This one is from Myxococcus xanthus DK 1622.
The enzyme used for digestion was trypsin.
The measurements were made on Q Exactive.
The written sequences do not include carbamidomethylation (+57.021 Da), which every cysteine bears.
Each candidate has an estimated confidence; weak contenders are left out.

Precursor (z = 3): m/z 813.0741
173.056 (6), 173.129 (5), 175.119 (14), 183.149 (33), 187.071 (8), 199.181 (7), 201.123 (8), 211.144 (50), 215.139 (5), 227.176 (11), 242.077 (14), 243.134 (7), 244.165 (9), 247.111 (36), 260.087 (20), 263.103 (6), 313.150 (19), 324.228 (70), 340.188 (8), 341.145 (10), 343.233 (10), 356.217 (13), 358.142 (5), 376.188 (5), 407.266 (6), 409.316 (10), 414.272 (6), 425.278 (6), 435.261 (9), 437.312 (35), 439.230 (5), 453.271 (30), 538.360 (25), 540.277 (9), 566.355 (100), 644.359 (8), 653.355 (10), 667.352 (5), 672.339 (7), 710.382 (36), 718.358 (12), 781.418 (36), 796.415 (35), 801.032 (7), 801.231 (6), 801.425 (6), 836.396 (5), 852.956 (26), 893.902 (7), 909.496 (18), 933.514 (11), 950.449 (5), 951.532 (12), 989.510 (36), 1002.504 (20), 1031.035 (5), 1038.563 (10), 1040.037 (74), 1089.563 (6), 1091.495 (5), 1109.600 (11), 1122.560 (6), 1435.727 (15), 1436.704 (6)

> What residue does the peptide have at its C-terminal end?
Arginine [R].

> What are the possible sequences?
GDSVTCLLRPGGDASGLAGLTYTR
P(correct): 99%
Competing matches: none

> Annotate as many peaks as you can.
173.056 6 b2
173.129 5 internal-VT-CO
175.119 14 y1
183.149 33 ?
187.071 8 internal-DA
199.181 7 internal-LL-CO
201.123 8 internal-VT
211.144 50 ?
215.139 5 internal-LT
227.176 11 internal-LL
242.077 14 b3-H2O
243.134 7 ?
244.165 9 ?
247.111 36 ?
260.087 20 b3
263.103 6 ?
313.150 19 ?
324.228 70 ?
340.188 8 ?
341.145 10 b4-H2O
343.233 10 ?
356.217 13 ?
358.142 5 ?
376.188 5 ?
407.266 6 ?
409.316 10 ?
414.272 6 ?
425.278 6 ?
435.261 9 ?
437.312 35 ?
439.230 5 y3
453.271 30 ?
538.360 25 ?
540.277 9 y4
566.355 100 ?
644.359 8 ?
653.355 10 y5
667.352 5 ?
672.339 7 ?
710.382 36 y6
718.358 12 y15^2
781.418 36 y7
796.415 35 y16^2
801.032 7 ?
801.231 6 ?
801.425 6 ?
836.396 5 ?
852.956 26 y17^2
893.902 7 ?
909.496 18 y18^2
933.514 11 y9-H2O
950.449 5 ?
951.532 12 y9
989.510 36 y19^2
1002.504 20 b9
1031.035 5 y20-H2O^2
1038.563 10 y10
1040.037 74 y20^2
1089.563 6 y21^2
1091.495 5 ?
1109.600 11 y11
1122.560 6 ?
1435.727 15 y15
1436.704 6 ?

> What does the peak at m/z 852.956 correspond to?
That's y17^2 at m/z 852.956, in other words the last 17 residues (LRPGGDASGLAGLTYTR), charge 2+.

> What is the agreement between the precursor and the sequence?
Computed m/z 813.0762, giving -2.6 ppm error.